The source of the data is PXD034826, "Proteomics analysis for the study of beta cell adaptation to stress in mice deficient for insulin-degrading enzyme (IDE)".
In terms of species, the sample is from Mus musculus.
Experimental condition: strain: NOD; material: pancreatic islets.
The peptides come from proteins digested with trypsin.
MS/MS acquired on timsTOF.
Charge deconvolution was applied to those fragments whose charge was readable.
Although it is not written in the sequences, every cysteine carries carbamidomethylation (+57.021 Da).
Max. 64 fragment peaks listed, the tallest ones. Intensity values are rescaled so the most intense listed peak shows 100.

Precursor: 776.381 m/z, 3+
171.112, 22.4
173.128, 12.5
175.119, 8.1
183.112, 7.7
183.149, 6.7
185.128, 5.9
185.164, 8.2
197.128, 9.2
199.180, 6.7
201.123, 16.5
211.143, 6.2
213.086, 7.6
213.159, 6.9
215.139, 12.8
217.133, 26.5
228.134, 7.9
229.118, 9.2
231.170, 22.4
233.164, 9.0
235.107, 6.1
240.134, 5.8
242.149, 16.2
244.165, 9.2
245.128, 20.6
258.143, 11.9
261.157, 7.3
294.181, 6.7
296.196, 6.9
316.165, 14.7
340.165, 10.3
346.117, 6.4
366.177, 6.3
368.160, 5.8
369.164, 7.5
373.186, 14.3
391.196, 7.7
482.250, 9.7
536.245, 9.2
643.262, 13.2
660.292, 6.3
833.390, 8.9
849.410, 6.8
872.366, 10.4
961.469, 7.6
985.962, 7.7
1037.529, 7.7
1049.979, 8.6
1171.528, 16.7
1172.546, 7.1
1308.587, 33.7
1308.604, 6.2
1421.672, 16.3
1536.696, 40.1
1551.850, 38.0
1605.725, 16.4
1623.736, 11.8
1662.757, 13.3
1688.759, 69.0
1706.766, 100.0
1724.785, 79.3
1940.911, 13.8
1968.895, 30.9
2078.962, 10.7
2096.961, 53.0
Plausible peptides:
1) KWCANPDWIHIDSTPFAGLV (99%)
PTMs: only the fixed ones
Calculated mass: 2326.1205 Da
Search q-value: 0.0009
Source protein: Glucose-6-phosphatase 2 (G6pc2, Q9Z186)
Location: 241-260
Taxon: Mus musculus
Measured neutral mass: 2326.121 Da
Peptide ends: one end was not made by the enzyme
Order taken from the database: K1-N5, P6-D7, W8-I9, P15-F16, A17-G18, L19-V20
Ions assigned:
mz,ion
171.112,internal GL
201.123,internal ID-CO
213.086,internal PD
213.159,y2-H2O
217.133,internal PF-CO
229.118,internal ID
231.170,y2
242.149,internal AGL
245.128,internal PF
316.165,internal PFA
346.117,internal CAN
366.177,internal HID
373.186,internal PFAG
643.262,b5-NH3
660.292,b5
872.366,b7
1171.528,b9
1308.587,b10
1421.672,b11
1536.696,b12
1605.725,b13-H2O
1623.736,b13
1706.766,b14-H2O
1724.785,b14
1940.911,a16
1968.895,b16
2078.962,b18-H2O
2096.961,b18